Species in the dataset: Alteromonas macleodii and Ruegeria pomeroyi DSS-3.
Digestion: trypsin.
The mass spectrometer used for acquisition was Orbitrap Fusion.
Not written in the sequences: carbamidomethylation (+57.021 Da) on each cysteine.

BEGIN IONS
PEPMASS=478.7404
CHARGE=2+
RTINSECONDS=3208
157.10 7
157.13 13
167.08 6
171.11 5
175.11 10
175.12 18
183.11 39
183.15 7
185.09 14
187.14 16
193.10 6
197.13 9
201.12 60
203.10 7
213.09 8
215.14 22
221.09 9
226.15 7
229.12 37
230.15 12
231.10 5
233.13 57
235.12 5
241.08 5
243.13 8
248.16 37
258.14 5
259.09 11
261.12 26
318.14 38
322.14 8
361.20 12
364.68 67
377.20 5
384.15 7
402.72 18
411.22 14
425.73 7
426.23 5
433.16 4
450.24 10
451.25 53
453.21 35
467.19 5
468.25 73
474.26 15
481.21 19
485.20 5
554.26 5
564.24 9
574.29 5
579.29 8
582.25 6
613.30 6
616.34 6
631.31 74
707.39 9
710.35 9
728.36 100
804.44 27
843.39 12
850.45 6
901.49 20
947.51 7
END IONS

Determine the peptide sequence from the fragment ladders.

Precursor record: m/z 478.7404 | charge 2+ | neutral mass 955.466 Da.

y ions: C-terminus first, starting mass water plus a proton (19.018):
y2 248.16: +229.14 = maybe K + T; order not shown
y3 411.22: +163.06 = Y
y4 468.25: +57.03 = G
y5 631.31: +163.06 = Y
y6 728.36: +97.05 = P
y7 843.39: +115.03 = D
From: last y ion; to: whole peptide (MH+); difference: 113.08 = L/I

These steps get as far as LDPYGY[gap 229.14], leaving the gaps open. L is written for L/I.

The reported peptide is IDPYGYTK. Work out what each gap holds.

The gap of 229.14 is TK, calculated 229.143.
Total: 955.465 Da calculated, 955.466 Da from the precursor.

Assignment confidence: almost certain, 99%
Matched peaks: 728.36 y(6), 631.31 y(5), 468.25 y(4), 364.68 y(6) 2+, 201.12 a(2), 233.13 int PY-CO, 318.14 int PYG, 229.12 b(2), 248.16 y(2), 261.12 int PY, 481.21 int PYGY, 185.09 int DP-CO, 411.22 y(3), 843.39 y(7), 230.15 y(2)-H2O, 450.24 y(4)-H2O, 221.09 int YG, 710.35 y(6)-H2O, 213.09 int DP, 322.14 int GYT, 384.15 int YGY, 613.30 y(5)-H2O, 582.25 int PYGYT, 193.10 int YG-CO, 485.20 int YGYT